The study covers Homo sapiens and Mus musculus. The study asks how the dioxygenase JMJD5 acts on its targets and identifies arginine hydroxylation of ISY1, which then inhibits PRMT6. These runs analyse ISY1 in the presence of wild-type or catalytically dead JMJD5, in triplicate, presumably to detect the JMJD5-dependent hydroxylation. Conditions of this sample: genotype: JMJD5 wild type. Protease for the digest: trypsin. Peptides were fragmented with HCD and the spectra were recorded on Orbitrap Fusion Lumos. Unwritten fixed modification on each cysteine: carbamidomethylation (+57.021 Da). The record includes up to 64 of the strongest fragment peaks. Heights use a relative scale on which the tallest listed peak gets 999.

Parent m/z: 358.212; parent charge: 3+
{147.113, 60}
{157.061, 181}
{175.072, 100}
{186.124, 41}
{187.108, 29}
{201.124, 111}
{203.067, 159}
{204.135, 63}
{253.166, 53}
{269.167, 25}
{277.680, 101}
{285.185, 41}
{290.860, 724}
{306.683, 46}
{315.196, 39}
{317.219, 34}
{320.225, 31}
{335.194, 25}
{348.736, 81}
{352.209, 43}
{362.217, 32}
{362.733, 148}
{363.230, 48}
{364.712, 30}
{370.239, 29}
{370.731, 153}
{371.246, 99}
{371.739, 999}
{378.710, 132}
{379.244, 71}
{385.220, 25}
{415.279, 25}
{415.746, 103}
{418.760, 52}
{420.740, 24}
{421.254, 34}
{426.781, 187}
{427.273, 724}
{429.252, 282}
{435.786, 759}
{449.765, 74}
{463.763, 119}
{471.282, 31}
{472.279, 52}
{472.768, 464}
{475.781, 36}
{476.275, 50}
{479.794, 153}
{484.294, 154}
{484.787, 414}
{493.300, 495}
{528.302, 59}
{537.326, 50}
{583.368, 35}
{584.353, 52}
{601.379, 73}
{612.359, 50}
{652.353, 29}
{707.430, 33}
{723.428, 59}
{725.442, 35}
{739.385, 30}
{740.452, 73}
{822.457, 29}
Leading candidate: SDIRQRLGK (almost certain)
Mods: none
Chemical formula: C44H81N17O14
Monoisotopic mass: 1071.6149 Da
Intensity explained: 53%
Protein: Nuclear cap-binding protein subunit 3 (NCBP3, Q53F19)
Residues: 488-496
Observed mass: 1071.614 Da
Residues whose order the peaks leave open: Q5-R6
Explained peaks:
mz,ion
147.113,y1
175.072,a2
186.124,y2-H2O
187.108,y2-NH3
203.067,b2
204.135,y2
253.166,y6+++
290.860,y7+++
317.219,y3
352.209,p-H2O+++
370.731,y6-NH3++
378.710,b6++
379.244,y6++
385.220,int. DIR
427.273,y7-NH3++
435.786,y7++
463.763,b8++
484.294,y8-H2O++
484.787,y8-NH3++
493.300,y8++
584.353,y5-NH3
601.379,y5
739.385,b6-NH3
740.452,y6-NH3